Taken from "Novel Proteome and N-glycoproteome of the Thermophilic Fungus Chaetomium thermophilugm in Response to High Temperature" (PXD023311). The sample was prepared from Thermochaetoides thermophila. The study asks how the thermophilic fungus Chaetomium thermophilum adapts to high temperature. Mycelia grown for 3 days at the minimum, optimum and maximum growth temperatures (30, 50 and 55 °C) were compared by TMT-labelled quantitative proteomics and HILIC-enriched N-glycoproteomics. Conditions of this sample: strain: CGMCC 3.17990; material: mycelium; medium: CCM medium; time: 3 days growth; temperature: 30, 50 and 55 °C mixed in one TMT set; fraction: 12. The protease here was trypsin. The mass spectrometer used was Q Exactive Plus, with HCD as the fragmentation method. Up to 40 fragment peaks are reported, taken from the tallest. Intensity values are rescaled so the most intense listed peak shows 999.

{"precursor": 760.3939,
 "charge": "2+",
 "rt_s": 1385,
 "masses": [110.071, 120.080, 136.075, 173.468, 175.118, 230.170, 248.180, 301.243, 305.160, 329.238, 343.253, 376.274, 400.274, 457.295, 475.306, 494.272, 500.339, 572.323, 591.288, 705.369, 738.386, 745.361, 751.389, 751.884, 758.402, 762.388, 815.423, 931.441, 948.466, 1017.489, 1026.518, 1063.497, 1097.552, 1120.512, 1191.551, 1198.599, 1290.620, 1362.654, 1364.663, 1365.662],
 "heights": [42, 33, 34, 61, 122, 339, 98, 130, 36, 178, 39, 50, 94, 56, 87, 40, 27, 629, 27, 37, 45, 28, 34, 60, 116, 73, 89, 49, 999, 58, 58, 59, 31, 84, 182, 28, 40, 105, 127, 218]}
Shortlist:
- [TMT6plex]-VAGN[Deamidated]WGPNATFR - 0.99
Modifications: a TMT 6/10/11-plex tag on the N-terminus and deamidation on N4 | Molecular formula: C66[13C]4H103N18[15N]O19 | Monoisotopic mass: 1518.7782 Da | Intensity explained: 78% | Bonds covered: 10 of 11 | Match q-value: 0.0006 | Protein: UDP-galactopyranose mutase-like protein (CTHT_0002740, G0RZF1) | Location: 198-209 | Neutral mass: 1518.773 Da
Labelled peaks: immonium F = 120.08, y1 = 175.12, intact tag = 230.17, a1 = 301.24, y2-NH3 = 305.16, b1 = 329.24, b2 = 400.27, b3 = 457.30, y4 = 494.27, b4 = 572.32, y5-NH3 = 591.29, y6 = 705.37, y7-NH3 = 745.36, prec-H2O^2 = 751.39, prec-NH3^2 = 751.88, b5 = 758.40, y7 = 762.39, b6 = 815.42, y8-NH3 = 931.44, y8 = 948.47, b8 = 1026.52, y9 = 1063.50, b9 = 1097.55, y10 = 1120.51, y11 = 1191.55, b10 = 1198.60